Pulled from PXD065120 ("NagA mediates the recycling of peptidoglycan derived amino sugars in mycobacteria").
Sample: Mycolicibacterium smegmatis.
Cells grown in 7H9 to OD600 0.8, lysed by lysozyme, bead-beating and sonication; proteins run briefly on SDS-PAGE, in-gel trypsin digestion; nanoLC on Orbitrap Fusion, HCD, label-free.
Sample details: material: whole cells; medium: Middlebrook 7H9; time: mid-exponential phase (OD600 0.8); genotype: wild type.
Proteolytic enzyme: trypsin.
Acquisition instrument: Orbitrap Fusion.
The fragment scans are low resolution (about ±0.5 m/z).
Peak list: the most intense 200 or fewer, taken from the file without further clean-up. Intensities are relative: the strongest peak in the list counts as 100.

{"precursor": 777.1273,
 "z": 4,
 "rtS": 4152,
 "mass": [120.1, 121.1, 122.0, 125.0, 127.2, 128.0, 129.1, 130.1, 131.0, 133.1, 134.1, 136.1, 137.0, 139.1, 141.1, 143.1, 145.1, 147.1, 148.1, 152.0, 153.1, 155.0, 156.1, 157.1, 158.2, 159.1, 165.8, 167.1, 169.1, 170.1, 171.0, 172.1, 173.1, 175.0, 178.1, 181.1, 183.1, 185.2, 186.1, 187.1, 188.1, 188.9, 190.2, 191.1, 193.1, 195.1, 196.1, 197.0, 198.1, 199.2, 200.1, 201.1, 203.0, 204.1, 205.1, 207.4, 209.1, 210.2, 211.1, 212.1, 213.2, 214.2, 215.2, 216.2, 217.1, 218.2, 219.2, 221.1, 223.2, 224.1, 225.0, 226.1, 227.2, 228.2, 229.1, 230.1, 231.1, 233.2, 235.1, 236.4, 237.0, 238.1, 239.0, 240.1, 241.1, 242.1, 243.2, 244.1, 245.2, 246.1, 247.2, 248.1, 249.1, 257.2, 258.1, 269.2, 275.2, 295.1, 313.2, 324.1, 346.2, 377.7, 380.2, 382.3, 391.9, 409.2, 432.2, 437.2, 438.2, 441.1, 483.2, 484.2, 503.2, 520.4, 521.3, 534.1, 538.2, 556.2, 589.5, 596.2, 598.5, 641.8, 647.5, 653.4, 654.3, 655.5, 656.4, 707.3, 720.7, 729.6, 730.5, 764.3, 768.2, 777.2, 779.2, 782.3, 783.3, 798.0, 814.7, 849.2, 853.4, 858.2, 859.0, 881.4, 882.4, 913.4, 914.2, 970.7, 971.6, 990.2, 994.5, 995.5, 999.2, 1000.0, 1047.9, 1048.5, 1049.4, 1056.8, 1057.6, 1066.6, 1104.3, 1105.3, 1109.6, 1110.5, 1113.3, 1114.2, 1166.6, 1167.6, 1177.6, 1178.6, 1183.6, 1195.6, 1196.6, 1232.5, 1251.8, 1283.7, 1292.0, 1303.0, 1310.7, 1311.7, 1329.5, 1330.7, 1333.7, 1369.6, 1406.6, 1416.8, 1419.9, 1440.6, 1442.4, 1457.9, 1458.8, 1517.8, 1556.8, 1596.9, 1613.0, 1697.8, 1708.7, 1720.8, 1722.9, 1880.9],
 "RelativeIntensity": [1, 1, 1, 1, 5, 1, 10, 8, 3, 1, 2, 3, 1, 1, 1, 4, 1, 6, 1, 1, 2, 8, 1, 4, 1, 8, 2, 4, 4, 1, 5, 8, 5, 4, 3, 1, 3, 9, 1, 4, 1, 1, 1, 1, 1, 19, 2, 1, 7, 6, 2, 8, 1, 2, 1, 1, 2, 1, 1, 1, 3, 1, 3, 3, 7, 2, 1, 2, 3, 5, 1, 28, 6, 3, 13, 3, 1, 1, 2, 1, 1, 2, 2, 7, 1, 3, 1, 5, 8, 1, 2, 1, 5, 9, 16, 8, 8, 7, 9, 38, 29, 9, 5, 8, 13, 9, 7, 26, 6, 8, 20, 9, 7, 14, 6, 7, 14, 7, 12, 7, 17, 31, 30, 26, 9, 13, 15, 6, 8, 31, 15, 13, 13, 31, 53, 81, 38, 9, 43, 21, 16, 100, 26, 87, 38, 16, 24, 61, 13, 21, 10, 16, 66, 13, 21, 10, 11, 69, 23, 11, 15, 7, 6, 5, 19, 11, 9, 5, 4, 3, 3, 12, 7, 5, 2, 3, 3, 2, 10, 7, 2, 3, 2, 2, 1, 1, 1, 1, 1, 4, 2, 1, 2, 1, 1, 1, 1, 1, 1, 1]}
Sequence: GHEITDEVIDGPQSAVFDEAENRLHAQK [0.99]
Modifications: none; Matched intensity: 61%; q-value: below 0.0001; From protein: Ornithine carbamoyltransferase (argF, A0QYS8); Observed mass: 3104.480 Da
Assigned peaks: {"858.2": "y_15^2+", "881.4": "b_8", "782.3": "b_7", "1056.8": "y_19^2+", "999.2": "y_18^2+", "970.7": "y_17^2+", "779.2": "y_13^2+", "814.7": "y_14^2+", "882.4": "b_8 13C", "324.1": "b_3", "783.3": "b_7 13C", "729.6": "y_12^2+", "647.5": "y_17^3+", "346.2": "y_3", "653.4": "b_6", "437.2": "b_4", "990.2": "y_18-H2O^2+", "849.2": "y_15-H2O^2+", "483.2": "y_4", "195.1": "b_2", "1113.3": "y_20^2+", "598.5": "y_10^2+", "258.1": "y_2-NH3", "853.4": "a_8", "995.5": "y_8", "1104.3": "y_20-H2O^2+", "538.2": "b_5", "391.9": "b_7^2+", "764.3": "b_7-H2O", "1195.6": "y_10", "1066.6": "y_9", "1310.7": "y_11", "994.5": "b_9", "129.1": "y_1-H2O", "1166.6": "b_11", "257.2": "y_2-H2O", "654.3": "b_6 13C", "409.2": "a_4", "441.1": "b_8^2+", "275.2": "y_2", "1196.6": "y_10 13C", "1311.7": "y_11 13C", "596.2": "y_5", "147.1": "y_1", "1109.6": "b_10", "438.2": "b_4 13C", "1167.6": "b_11 13C", "167.1": "a_2", "242.1": "y_4^2+"}